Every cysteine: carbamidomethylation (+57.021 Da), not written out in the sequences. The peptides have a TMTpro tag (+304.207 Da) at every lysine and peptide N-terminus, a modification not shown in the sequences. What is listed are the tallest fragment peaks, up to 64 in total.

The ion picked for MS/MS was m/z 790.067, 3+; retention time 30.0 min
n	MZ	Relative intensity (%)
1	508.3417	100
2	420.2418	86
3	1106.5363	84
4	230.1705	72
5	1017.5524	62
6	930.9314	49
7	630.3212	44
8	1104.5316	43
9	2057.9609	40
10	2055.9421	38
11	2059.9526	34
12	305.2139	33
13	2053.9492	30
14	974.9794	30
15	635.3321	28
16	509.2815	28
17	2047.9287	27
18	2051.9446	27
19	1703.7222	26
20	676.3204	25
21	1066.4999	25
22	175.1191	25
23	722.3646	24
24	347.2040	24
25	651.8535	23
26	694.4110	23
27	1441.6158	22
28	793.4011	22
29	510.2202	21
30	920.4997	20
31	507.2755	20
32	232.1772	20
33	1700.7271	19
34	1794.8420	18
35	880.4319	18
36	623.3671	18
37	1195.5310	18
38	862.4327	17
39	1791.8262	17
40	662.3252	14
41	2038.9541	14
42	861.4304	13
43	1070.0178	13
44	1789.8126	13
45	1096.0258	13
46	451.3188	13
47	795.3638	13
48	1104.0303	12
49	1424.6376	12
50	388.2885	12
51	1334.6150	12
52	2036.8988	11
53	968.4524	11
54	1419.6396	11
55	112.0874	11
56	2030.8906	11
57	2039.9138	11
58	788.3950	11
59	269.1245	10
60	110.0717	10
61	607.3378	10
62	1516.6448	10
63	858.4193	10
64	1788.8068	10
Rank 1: DSQSASGEERPPEADGK
Posterior probability: 99%
Close rivals: none close
Chemical formula: C85[13C]14H160N24[15N]4O38
Calculated monoisotopic mass: 2367.1799 Da
Backbone bonds with an ion: 14 of 16
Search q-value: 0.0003
Stretches of unproven order: G7-E8, P12-E13
Identified fragments: 112.09 [imm R-NH3], 305.21 [intact tag], 420.24 [b1], 451.32 [y1], 507.28 [b2], 508.34 [y2], 509.28 [y7^2], 510.22 [int. PPEAD], 607.34 [a3], 623.37 [y3], 635.33 [b3], 651.85 [y9^2], 676.32 [b10^2], 694.41 [y4], 722.36 [b4], 788.40 [y12^2], 793.40 [b5], 862.43 [b6-H2O], 880.43 [b6], 920.50 [y6], 930.93 [b15^2], 974.98 [y16^2], 1017.55 [y7], 1066.50 [b8], 1195.53 [b9], 1334.62 [b10-NH3]

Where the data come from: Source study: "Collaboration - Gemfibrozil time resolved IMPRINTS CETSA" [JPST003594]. This sample is of Homo sapiens origin. Sample conditions: strain: PC3; fraction: 18. The digesting enzyme was trypsin. Spectra from Q Exactive, fragmentation method HCD.